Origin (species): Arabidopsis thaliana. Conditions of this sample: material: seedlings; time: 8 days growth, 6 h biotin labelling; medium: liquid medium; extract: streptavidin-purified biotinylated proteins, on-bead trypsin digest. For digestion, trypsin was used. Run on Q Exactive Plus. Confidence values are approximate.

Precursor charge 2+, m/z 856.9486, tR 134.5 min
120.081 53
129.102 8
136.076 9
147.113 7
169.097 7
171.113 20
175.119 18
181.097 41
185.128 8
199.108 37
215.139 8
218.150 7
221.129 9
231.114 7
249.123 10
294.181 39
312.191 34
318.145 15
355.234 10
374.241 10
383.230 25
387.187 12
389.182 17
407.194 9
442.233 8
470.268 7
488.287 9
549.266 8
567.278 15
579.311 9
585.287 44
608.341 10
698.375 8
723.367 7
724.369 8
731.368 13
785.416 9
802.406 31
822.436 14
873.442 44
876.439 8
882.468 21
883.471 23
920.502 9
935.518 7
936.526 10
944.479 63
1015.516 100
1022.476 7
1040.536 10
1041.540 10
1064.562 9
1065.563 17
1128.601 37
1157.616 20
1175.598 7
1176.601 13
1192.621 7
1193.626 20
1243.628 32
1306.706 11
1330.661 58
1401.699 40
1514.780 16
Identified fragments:
- 171.113: a2
- 175.119: y1
- 181.097: b2-18
- 185.128: internal LA
- 199.108: b2
- 215.139: internal TL
- 294.181: b3-18
- 312.191: b3
- 355.234: a4
- 383.230: b4
- 387.187: internal LASD
- 488.287: y4
- 567.278: b6-18
- 585.287: b6
- 698.375: b7
- 731.368: y6
- 802.406: y7
- 822.436: b9-18
- 873.442: y8
- 944.479: y9
- 1015.516: y10
- 1128.601: y11
- 1243.628: y12
- 1330.661: y13
- 1401.699: y14
- 1514.780: y15
Candidate: PTLASDIAAAANEALER (prob. 99%)
Modified residues: none
Molecular formula: C72H121N21O27
Matched intensity: 64%
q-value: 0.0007
Observed mass: 1711.883 Da
Cleavage: one end was not made by the enzyme